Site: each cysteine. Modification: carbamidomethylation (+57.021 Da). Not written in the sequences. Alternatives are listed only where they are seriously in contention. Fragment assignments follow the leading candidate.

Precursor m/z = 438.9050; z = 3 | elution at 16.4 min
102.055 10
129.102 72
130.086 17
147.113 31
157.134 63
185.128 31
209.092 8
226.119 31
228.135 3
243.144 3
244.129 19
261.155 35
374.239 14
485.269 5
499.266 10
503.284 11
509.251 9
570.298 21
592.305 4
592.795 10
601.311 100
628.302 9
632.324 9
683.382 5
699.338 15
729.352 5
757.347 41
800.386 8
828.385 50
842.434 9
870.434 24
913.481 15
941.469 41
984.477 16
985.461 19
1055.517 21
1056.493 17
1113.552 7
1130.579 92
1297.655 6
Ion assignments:
147.113  y1 +K
261.155  y2 +N
374.239  y3 +L
503.284  y4 +E
632.324  y5 +E
509.251  y8++ +RND
1130.579  y9 +I
601.311  y10++ +A
185.128  b2 +LA
683.382  b6
941.469  b8 +EE
129.102  y1-H2O
130.086  y1-NH3
243.144  y2-H2O
244.129  y2-NH3
485.269  y4-H2O
1113.552  y9-NH3
592.305  y10-H2O++
592.795  y10-NH3++
157.134  a2
228.135  internal LN
499.266  internal IRND
102.055  Imm-E
Potential peptides: {"LAIRNDEELNK": "99%"}
Mods: none
Chemical formula: C55H95N17O20
Precursor error: -0.6 ppm
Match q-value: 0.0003
Measured neutral mass: 1313.693 Da
Order taken from the database: R4-D6

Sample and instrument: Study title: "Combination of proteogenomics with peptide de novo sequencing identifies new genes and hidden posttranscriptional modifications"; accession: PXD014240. The material is from Sordaria macrospora. Recorded for this sample: strain: R19027 (wild type); genotype: wild type; genome: PRJNA391581; material: mycelium; time: 7 days; medium: BMM liquid medium; method: trypsin digestion, pH 8. The protease here was trypsin.